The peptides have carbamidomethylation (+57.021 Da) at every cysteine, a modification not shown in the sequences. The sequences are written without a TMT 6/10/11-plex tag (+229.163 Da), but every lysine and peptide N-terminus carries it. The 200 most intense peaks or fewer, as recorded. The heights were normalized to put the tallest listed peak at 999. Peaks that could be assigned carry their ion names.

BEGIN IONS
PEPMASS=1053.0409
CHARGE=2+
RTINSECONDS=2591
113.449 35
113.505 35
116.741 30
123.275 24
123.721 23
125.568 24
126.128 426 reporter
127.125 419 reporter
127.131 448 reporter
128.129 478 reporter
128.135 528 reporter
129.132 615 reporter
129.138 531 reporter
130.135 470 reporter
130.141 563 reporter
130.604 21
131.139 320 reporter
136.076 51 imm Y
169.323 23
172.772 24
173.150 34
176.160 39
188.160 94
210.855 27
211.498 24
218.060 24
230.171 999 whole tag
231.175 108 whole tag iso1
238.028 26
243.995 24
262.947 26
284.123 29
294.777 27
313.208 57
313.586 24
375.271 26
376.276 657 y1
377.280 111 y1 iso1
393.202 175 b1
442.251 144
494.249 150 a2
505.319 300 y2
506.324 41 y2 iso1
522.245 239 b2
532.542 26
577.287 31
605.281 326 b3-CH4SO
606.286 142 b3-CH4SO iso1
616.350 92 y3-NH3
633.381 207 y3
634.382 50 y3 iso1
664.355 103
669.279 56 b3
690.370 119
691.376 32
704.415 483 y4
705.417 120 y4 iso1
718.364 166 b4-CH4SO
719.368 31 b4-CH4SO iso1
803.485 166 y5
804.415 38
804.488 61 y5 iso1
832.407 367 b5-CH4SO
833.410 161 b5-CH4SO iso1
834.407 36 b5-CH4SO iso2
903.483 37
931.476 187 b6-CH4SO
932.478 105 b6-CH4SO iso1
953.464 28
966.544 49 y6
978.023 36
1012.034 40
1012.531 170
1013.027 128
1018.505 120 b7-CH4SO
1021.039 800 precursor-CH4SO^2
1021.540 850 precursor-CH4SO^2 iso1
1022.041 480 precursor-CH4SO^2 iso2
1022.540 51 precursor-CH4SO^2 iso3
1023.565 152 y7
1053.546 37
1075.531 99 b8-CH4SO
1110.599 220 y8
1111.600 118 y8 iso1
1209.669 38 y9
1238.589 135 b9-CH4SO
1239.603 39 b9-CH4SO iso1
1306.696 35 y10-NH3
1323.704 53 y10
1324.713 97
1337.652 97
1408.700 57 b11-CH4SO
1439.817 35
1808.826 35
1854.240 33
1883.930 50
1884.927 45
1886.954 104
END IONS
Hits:
* M[+31.9898]EM[+15.9949]INVSGYVAQEK, fairly high
Chemical formula: C84[13C]8H151N19[15N]2O30S2 | Theoretical neutral mass: 2104.0586 Da | Protein match: Lon protease homolog, mitochondrial (Lonp1, Q8CGK3) | Neutral mass: 2104.067 Da

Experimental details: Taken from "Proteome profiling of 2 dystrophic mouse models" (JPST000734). The sample is from Mus musculus. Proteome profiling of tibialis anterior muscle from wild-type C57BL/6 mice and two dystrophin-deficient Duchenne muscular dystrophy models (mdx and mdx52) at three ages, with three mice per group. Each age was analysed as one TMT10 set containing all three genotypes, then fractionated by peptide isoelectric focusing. The digestion used trypsin. Fragment spectra were generated by HCD and measured on Q Exactive.